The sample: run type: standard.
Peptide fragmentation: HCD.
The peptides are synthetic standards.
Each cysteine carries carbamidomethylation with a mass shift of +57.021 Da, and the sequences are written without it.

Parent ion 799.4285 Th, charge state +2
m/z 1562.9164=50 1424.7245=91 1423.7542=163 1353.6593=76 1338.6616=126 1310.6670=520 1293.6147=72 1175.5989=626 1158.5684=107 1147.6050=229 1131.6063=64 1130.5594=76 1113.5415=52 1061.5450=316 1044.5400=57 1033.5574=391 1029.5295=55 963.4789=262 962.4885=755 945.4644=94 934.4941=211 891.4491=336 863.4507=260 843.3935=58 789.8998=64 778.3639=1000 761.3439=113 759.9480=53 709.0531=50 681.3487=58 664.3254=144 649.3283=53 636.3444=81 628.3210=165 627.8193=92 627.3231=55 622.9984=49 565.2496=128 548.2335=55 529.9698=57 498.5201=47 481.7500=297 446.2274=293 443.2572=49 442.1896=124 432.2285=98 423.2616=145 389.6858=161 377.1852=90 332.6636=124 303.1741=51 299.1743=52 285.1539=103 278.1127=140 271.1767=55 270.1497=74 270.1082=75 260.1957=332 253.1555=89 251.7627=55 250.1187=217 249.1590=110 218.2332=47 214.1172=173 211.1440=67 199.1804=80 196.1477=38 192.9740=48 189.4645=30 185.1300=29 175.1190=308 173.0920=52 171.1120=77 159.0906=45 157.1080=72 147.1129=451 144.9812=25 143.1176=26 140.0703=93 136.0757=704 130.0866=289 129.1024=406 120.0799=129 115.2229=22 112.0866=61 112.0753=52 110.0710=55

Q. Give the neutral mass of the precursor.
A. Taking the proton mass 1.00728 off the m/z and then multiplying by 2 gives 1596.842 Da.

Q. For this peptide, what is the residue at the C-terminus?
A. Lysine, K.

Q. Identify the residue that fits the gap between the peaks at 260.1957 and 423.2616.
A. They sit 163.0659 apart, and that matches tyrosine (Y) (residue mass 163.0633).

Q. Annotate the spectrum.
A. {"112.09": "imm. R-NH3", "129.10": "y(1)-H2O", "130.09": "y(1)-NH3", "136.08": "imm. Y", "143.12": "int AV-CO", "147.11": "y(1)", "171.11": "int AV", "185.13": "int IA", "214.12": "int VN", "250.12": "int NY-CO", "260.20": "y(2)", "278.11": "int NY", "285.15": "int AVN", "389.69": "b(6)(2+)", "423.26": "y(3)", "446.23": "b(7)(2+)", "481.75": "b(8)(2+)", "548.23": "b(4)-NH3", "565.25": "b(4)", "664.33": "b(5)", "761.34": "b(6)-NH3", "778.36": "b(6)", "863.45": "a(7)", "891.45": "b(7)", "934.49": "a(8)", "945.46": "b(8)-NH3", "962.49": "b(8)", "1033.56": "a(9)", "1044.54": "b(9)-NH3", "1061.55": "b(9)", "1147.61": "a(10)", "1158.57": "b(10)-NH3", "1175.60": "b(10)", "1310.67": "y(11)-NH3", "1338.66": "b(11)", "1424.72": "y(12)-NH3"}

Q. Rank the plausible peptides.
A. RNMYVNIAVNYLK
ID confidence: firm, 99%

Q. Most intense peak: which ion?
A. The signal at m/z 778.3639 corresponds to b(6), namely the first 6 residues (RNMYVN), charge 1+.

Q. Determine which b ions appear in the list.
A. b4, b5, b6, b7, b8, b9, b10 and b11.